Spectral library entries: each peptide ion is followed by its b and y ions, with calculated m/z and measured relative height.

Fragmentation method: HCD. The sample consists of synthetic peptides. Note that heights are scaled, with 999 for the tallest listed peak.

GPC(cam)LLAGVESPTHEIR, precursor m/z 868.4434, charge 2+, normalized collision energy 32
155.081 50 b2
175.119 60 y1
288.203 90 y2
315.112 480 b3
417.246 30 y3
428.196 250 b4
541.280 120 b5
554.305 30 y4
598.307 20 y11²⁺
612.317 90 b6
654.849 10 y12²⁺
655.352 20 y5
669.339 50 b7
711.391 20 y13²⁺
752.405 160 y6
768.407 40 b8
839.437 320 y7
968.480 410 y8
1067.548 180 y9
1124.569 959 y10
1195.607 999 y11
1308.691 490 y12
1319.641 10 b13
1421.775 130 y13
1581.805 60 y14

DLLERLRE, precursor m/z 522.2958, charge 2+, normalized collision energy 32
229.118 190 b2
287.177 170 y4²⁺
304.162 20 y2
342.202 40 b3
351.698 20 y5²⁺
408.240 50 y6²⁺
417.246 60 y3
448.769 150 b7²⁺
464.782 999 y7²⁺
471.245 10 b4
573.347 10 y4
627.346 40 b5
740.430 20 b6
815.473 20 y6

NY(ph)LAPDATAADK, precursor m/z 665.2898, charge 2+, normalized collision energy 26
147.113 20 y1
262.140 20 y2
333.177 30 y3
358.080 589 b2
394.693 30 y8²⁺
404.214 30 y4
430.211 10 y9²⁺
471.164 450 b3
505.262 30 y5
542.201 310 b4
576.299 50 y6
608.268 10 y11²⁺
691.326 30 y7
788.378 999 y8
859.416 420 y9
972.500 340 y10
1215.529 20 y11

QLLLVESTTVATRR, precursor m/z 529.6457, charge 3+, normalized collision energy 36
175.119 240 y1
242.150 110 b2
301.690 10 y5²⁺
352.214 30 y6²⁺
355.234 80 b3
402.738 50 y7²⁺
432.268 20 y3
446.254 330 y8²⁺
503.305 50 y4
510.775 559 y9²⁺
560.309 999 y10²⁺
602.373 40 y5
616.852 809 y11²⁺
673.394 899 y12²⁺
703.421 30 y6
706.909 10 b13²⁺
729.936 90 y13²⁺
804.469 20 y7
891.501 60 y8
1020.543 40 y9
1119.612 10 y10

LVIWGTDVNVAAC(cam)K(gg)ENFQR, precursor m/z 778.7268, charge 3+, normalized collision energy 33
175.119 130 y1
213.160 999 b2
303.178 100 y2
326.244 150 b3
450.246 100 y3
468.238 20 y6²⁺
512.323 60 b4
548.254 50 y7²⁺
564.289 220 y4
569.345 10 b5
583.772 40 y8²⁺
619.291 70 y9²⁺
668.825 40 y10²⁺
693.331 210 y5
725.846 40 y11²⁺
775.381 30 y12²⁺
832.894 10 y13²⁺
883.418 20 y14²⁺
911.929 70 y15²⁺
935.469 180 y6
1004.968 100 y16²⁺
1061.510 20 y17²⁺
1095.500 320 y7
1166.537 509 y8
1237.574 829 y9
1336.643 180 y10
1450.686 270 y11
1549.754 30 y12
1664.781 20 y13
1822.850 30 y15

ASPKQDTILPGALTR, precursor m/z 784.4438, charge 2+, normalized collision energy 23
384.224 20 b4
389.251 10 y3
512.283 50 b5
614.362 300 y6
627.310 50 b6
705.409 999 y13²⁺
727.446 150 y7
748.925 40 y14²⁺
840.530 60 y8
841.441 50 b8
941.578 70 y9
954.525 110 b9
1056.605 120 y10
1184.663 140 y11

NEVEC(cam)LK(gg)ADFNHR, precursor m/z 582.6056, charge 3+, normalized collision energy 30
175.119 210 y1
244.093 759 b2
287.148 70 y4²⁺
312.178 140 y2
343.161 240 b3
344.662 30 y5²⁺
380.180 90 y6²⁺
426.221 190 y3
472.204 30 b4
501.249 220 y7²⁺
557.791 210 y8²⁺
573.289 460 y4
632.234 20 b5
637.807 579 y9²⁺
688.316 470 y5
702.328 699 y10²⁺
751.862 989 y11²⁺
759.353 999 y6
816.383 140 y12²⁺
1001.491 300 y7
1114.575 110 y8
1274.606 40 y9

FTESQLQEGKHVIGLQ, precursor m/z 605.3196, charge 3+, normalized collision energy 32
147.076 999 y1
249.123 430 b2
260.160 180 y2
317.182 130 y3
430.266 130 y4
611.351 110 y11²⁺
643.312 60 b11²⁺
666.393 120 y6
718.896 250 y13²⁺
783.418 320 y14²⁺
833.942 200 y15²⁺
834.441 280 b15²⁺
851.510 170 y8
980.552 110 y9
1108.611 110 y10
1221.695 70 y11